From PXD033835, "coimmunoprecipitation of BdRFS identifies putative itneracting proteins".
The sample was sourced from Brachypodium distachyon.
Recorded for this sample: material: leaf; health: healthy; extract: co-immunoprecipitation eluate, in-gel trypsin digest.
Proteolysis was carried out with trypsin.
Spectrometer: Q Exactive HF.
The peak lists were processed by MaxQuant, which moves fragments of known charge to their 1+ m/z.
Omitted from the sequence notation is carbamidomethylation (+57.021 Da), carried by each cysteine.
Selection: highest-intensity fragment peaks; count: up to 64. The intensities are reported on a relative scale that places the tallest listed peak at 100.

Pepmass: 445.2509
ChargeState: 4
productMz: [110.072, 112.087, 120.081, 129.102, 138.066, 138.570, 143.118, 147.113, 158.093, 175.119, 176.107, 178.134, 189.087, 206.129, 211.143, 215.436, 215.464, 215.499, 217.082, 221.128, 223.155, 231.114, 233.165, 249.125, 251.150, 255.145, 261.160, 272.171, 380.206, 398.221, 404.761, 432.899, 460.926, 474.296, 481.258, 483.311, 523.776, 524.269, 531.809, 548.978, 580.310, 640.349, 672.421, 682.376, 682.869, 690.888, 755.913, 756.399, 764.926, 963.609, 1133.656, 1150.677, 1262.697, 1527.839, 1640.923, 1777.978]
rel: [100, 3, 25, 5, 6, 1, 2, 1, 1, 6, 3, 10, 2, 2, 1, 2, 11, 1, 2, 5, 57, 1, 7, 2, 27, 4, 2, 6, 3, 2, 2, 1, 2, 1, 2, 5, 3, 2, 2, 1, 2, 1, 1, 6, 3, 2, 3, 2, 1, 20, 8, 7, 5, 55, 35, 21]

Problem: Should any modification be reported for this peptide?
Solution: None.

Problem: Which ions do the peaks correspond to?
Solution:
| m/z | ion |
|---|---|
| 175.119 | y1 |
| 272.171 | y2 |
| 404.761 | y7(2+) |
| 1150.677 | y10 |
| 690.888 | y12(2+) |
| 460.926 | y12(3+) |
| 1527.839 | y13 |
| 1640.923 | y14 |
| 251.150 | b2 |
| 398.221 | b3 |
| 432.899 | b11(3+) |
| 158.093 | y1-17 |
| 255.145 | y2-17 |
| 474.296 | y8-17(2+) |
| 531.809 | y9-17(2+) |
| 1133.656 | y10-17 |
| 1262.697 | y11-17 |
| 682.376 | y12-17(2+) |
| 755.913 | y13-17(2+) |
| 380.206 | b3-18 |
| 481.258 | b4-18 |
| 223.155 | a2 |
| 1777.978 | parent |
| 211.143 | int(PL) |
| 221.128 | int(FT-28) |
| 231.114 | int(FT-18) |
| 233.165 | int(IF-28) |
| 249.125 | int(FT) |
| 261.160 | int(IF) |
| 483.311 | int(RLGR) |
| 110.072 | immonium H |
| 112.087 | immonium R-17 |
| 120.081 | immonium F |

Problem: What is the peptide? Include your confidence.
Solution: HIFTEADRLGRPLPR
Confidence: confident

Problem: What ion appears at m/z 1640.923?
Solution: The peak at m/z 1640.923 is assigned to y14, which represents the last 14 residues (IFTEADRLGRPLPR), charge 1+.